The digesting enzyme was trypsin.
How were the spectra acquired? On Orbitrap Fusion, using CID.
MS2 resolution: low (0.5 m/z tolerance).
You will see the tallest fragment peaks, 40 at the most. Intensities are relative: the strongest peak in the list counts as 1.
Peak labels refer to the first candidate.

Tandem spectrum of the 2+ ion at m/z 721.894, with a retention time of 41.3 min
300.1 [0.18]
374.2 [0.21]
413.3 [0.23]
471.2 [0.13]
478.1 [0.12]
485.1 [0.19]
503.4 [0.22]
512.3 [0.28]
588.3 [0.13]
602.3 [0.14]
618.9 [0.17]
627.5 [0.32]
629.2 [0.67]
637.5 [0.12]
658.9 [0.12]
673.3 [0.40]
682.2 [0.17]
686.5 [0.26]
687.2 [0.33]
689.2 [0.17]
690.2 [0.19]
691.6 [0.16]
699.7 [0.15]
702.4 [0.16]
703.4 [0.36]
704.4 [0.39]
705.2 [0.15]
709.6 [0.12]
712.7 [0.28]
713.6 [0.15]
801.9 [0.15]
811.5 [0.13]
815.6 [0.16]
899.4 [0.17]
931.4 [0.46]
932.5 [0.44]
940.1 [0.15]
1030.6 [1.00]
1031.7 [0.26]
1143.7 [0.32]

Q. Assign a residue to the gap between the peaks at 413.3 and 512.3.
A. A gap of 99.0 fits valine (V), residue mass 99.1.

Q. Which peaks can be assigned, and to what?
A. 374.2 (y3), 503.4 (y4), 602.3 (y5), 673.3 (y6), 931.4 (y8), 1030.6 (y9), 1143.7 (y10), 300.1 (b3), 413.3 (b4), 512.3 (b5), 712.7 (p-H2O^2), 1031.7 (y9+i)

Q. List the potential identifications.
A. GNQIVEEAVEKAR (confidence 99%)

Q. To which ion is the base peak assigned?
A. m/z 1030.6 = y9; the last 9 residues (VEEAVEKAR), charge 1+.

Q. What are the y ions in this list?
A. y3, y4, y5, y6, y8, y9 and y10.